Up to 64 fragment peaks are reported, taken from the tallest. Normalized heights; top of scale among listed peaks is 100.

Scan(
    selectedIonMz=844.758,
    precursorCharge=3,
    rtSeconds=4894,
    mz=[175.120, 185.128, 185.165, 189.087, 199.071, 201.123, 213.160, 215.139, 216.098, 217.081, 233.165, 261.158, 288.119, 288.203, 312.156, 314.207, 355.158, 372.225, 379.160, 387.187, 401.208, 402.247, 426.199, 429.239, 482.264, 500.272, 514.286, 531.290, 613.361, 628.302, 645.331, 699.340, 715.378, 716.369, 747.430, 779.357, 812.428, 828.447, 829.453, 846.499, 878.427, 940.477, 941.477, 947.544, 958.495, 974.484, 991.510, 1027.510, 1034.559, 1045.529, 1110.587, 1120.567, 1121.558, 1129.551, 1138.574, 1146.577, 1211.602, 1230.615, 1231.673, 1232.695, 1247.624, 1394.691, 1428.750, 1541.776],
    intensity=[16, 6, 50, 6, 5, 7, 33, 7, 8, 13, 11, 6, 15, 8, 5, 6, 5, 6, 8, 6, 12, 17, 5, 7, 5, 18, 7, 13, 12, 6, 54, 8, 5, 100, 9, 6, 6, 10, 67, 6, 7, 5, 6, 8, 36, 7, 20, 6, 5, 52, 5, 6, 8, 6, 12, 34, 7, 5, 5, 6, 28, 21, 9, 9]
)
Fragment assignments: y1 +R = 175.120, y2 +L = 288.203, y3 +N = 402.247, y4 +E = 531.290, y5 +N = 645.331, y6 +A = 716.369, y7 +I = 829.453, y8 +E = 958.495, y9 +S = 1045.529, y10 +T = 1146.577, y11 +T = 1247.624, y12 +F = 1394.691, b2 +LV = 213.160, b3 +T = 314.207, b4 +D = 429.239, b5 +A = 500.272, b6 +I = 613.361, b8 +TN = 828.447, b9 +Y = 991.510, b10 +F = 1138.574, y5-NH3 = 628.302, y6-NH3 = 699.340, y7-NH3 = 812.428, y8-H2O = 940.477, y8-NH3 = 941.477, y9-H2O = 1027.510, y10-NH3 = 1129.551, b5-H2O = 482.264, b9-NH3 = 974.484, b10-H2O = 1120.567, b10-NH3 = 1121.558, a2 = 185.165, a10 = 1110.587, int(AI) = 185.128, int(TS) = 189.087, int(TD-H2O) = 199.071, int(VT) = 201.123, int(IT) = 215.139, int(TN) = 216.098, int(TD) = 217.081, int(TDA) = 288.119, int(TNY) = 379.160, int(VTDA) = 387.187
First choice: LVTDAITNYFFTTSEIANENLR (0.99)
Modified residues: none
Molecular formula: C113H174N28O38
Explained intensity: 84%
Cleavages seen: 19 of 21
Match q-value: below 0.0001
Measured neutral mass: 2531.252 Da

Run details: Source species: Maribacter sp. MAR_2009_72. Cells pelleted, bead-beating lysis, short SDS-PAGE run, in-gel trypsin digestion, C18 desalting; EASY-nLC 1200 with self-packed C18 column, 85 min gradient, Q Exactive HF data-dependent top 15 acquisition, label-free quantification. Experimental condition: strain: MAR_2009_72 (DSM 29384); material: cells; medium: HaHa_100V with 0.3 g/L casamino acids; treatment: galactose; dose: 2 g/L; time: harvest at OD600 0.25. The protein sample was treated with trypsin for digestion. Spectra were acquired by HCD fragmentation; the instrument was Q Exactive HF.